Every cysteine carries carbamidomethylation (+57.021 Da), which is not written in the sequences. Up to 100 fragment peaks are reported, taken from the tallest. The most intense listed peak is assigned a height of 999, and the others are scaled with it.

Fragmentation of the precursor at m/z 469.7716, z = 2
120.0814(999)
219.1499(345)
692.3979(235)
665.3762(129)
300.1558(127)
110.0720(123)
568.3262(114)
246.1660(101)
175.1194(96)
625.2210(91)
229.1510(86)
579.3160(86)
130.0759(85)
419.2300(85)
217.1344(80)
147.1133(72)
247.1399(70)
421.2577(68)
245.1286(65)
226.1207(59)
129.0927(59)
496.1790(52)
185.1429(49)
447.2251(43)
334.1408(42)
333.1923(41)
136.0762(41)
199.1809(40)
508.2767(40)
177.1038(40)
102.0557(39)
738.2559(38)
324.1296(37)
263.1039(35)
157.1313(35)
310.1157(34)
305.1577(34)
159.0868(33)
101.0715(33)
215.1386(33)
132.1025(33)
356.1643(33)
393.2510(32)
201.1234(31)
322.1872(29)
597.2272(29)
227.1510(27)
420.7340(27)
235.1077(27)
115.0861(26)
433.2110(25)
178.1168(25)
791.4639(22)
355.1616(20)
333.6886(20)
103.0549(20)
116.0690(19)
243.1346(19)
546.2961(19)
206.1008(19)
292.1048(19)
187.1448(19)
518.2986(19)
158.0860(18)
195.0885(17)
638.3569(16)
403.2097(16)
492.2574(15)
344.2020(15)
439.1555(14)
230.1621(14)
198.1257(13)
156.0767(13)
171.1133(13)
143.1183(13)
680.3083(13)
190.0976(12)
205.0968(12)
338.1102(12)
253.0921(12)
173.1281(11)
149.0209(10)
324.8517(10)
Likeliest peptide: FVLADFVK
Confidence: 99%
Theoretical neutral mass: 937.5273 Da | Explained intensity: 48% | Cleavages seen: 6 of 7 | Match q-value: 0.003 | From protein: Carbonic anhydrase 6 (CA6, P23280) | Cleavage: one end was not made by the enzyme
Interpreted peaks: 147.1133: y1; 393.2510: y3; 508.2767: y4; 579.3160: y5; 692.3979: y6; 791.4639: y7; 546.2961: b5; 229.1510: y2-NH3; 219.1499: a2; 518.2986: a5; 235.1077: internal DF-CO; 263.1039: internal DF; 300.1558: internal LAD; 334.1408: internal ADF; 433.2110: internal ADFV; 447.2251: internal LADF; 120.0814: imm(F)

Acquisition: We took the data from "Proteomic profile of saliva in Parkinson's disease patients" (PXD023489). Sample species: Homo sapiens. Experimental condition: material: saliva. Protease used: trypsin. The instrument in this experiment was Q Exactive.